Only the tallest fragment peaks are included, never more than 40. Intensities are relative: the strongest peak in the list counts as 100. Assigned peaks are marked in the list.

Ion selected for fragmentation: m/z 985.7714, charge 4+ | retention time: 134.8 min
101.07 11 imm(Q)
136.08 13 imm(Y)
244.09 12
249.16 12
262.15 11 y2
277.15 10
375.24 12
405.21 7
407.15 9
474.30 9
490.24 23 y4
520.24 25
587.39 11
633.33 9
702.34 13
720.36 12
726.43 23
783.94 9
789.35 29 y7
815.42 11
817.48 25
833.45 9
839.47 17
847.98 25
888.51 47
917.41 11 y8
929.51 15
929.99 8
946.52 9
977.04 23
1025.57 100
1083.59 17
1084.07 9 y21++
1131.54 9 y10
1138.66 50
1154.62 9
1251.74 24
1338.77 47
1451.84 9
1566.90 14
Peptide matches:
- VVAPLKLDQESYETSIPVSTPAGSLLLTIQPSDPMSR (prob. 0.60)
- none of these (prob. 0.40)
Observed mass: 3939.056 Da
Further peaks fit a co-eluting peptide: LYQDLSLLHATELVLSR [z=2] - b2 (277.15), y3 (375.24), b3 (405.21), y4 (474.30), b4 (520.24), b5 (633.33), b6 (720.36), y7 (817.48), y8 (888.51), b8 (946.52), y9 (1025.57), b9 (1083.59), y10 (1138.66), b10 (1154.62), y11 (1251.74), y12 (1338.77)

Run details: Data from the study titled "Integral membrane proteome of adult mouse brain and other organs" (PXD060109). Source species: Mus musculus. Conditions of this sample: genotype: wild type; material: kidney; extract: integral membrane fraction (carbonate-extracted); time: adult. Cleaved with trypsin.